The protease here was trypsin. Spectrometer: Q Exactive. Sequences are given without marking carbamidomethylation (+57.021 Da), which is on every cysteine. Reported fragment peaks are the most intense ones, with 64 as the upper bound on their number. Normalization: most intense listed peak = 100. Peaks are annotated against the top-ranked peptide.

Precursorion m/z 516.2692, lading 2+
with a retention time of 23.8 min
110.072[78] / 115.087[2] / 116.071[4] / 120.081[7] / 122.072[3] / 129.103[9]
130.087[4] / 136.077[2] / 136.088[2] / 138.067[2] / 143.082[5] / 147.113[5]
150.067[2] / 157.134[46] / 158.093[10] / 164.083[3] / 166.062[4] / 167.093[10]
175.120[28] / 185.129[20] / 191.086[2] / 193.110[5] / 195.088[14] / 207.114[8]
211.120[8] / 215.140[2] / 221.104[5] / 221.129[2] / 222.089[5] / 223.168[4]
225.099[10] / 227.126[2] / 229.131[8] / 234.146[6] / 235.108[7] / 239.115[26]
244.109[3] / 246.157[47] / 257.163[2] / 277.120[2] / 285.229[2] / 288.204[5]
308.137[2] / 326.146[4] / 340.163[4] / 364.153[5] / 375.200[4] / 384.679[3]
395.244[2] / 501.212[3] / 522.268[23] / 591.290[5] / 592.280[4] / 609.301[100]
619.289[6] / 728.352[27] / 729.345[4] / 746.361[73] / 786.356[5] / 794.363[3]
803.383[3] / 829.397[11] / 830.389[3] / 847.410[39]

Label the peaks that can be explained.
609.301  y5
110.072  imm H
746.361  y6
246.157  y2
157.134  a2
847.410  y7
175.120  y1
728.352  y6-H2O
239.115  int TH
522.268  y4
185.129  b2
829.397  y7-H2O
225.099  int HS
158.093  y1-NH3
207.114  int SF-CO
211.120  int TH-CO
229.131  y2-NH3
235.108  int SF
120.081  imm F
591.290  y5-H2O
221.104  int TH-H2O
364.153  int SFE
375.200  y3
326.146  int THS
592.280  y5-NH3
501.212  int HSFE
830.389  y7-NH3
277.120  int FE
308.137  int THS-H2O
215.140  int LT

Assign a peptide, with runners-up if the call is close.
ALTHSFEAR (confidence 99%)

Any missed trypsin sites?
It has none.